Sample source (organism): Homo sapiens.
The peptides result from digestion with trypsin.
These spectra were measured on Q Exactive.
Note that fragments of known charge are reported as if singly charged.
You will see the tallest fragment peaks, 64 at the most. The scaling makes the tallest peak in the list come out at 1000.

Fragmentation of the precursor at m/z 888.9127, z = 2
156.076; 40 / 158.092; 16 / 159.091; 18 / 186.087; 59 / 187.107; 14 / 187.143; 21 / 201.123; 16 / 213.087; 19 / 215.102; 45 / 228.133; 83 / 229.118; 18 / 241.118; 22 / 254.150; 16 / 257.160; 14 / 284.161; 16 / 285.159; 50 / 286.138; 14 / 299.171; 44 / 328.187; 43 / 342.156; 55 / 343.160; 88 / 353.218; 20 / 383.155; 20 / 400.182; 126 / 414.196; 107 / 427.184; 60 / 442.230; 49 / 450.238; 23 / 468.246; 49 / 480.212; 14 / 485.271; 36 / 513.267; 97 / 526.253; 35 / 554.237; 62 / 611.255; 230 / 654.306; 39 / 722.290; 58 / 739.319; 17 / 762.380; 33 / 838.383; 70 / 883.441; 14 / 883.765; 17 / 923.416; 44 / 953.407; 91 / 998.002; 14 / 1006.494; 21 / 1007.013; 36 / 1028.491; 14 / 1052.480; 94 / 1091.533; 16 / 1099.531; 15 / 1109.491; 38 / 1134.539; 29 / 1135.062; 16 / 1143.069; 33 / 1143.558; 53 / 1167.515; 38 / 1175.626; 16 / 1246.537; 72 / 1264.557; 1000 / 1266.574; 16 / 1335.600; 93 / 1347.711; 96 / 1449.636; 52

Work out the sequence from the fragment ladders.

The neutral mass of the precursor (m/z 888.9127, 2+) is 1775.811 Da.

Take water plus a proton (19.018) as the start and read the y series from the C-terminus:
y1 156.076: +137.058 = H
y2 342.156: +186.080 = W
y4 554.237: +212.081 = a gap (could be D + P, in either order)
y5 611.255: +57.018 = G
y6 739.319: +128.064 = Q
y7 838.383: +99.064 = V
y8 953.407: +115.024 = D
y9 1052.480: +99.073 = V
y10 1167.515: +115.035 = D
y11 1264.557: +97.042 = P
y12 1335.600: +71.043 = A
y13 1449.636: +114.036 = N
Delta mass, final y ion to intact peptide (MH+): 327.18 = an unread stretch

b series, read from the N-terminus, starting from a proton (1.007):
b2 215.102: +214.095 = a gap (could be D + V, in either order)
b3 328.187: +113.085 = L/I
b4 442.230: +114.043 = N
b5 513.267: +71.037 = A

So far the sequence reads <214.095>LNAPDVDVQG<212.081>WH, with masses in place of the unread parts. I and L are not distinguished.

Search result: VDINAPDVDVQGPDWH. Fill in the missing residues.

The gap of 214.095 is VD, calculated 214.095.
The gap of 212.081 is PD, calculated 212.080.
The whole peptide comes to 1775.811 Da, against 1775.811 measured.

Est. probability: 99%
Fragment assignments: 156.076: y1; 158.092: int(NA-CO); 159.091: Imm-W; 186.087: int(NA); 187.107: a2; 201.123: int(DI-CO); 213.087: int(PD); 215.102: b2; 228.133: int(IN); 229.118: int(DI); 299.171: int(INA); 328.187: b3; 342.156: y2; 343.160: int(DIN); 400.182: int(DVQG); 414.196: int(DINA); 427.184: int(PDVD); 442.230: b4; 485.271: a5; 513.267: b5; 526.253: int(PDVDV); 554.237: y4; 611.255: y5; 654.306: int(PDVDVQ); 722.290: y6-NH3; 739.319: y6; 838.383: y7; 953.407: y8; 1052.480: y9; 1167.515: y10; 1246.537: y11-H2O; 1264.557: y11; 1335.600: y12; 1449.636: y13